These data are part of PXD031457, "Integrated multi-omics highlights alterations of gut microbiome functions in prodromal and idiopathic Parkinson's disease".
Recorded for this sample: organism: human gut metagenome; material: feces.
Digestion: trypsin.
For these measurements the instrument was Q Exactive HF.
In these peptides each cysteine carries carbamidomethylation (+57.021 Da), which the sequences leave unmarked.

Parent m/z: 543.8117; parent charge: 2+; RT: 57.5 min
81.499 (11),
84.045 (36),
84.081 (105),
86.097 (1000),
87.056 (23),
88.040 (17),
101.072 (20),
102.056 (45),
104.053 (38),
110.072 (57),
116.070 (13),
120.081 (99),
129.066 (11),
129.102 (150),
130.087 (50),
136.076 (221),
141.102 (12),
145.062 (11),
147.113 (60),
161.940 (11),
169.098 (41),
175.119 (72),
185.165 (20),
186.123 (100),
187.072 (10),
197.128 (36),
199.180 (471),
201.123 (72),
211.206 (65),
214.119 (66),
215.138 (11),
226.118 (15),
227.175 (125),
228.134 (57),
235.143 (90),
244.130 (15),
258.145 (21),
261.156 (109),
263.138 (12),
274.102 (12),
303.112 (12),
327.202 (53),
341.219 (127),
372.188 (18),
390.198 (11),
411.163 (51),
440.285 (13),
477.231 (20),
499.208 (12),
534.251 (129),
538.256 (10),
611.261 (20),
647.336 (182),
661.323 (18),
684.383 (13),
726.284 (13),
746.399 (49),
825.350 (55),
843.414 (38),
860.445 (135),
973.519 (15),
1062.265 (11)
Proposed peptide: none found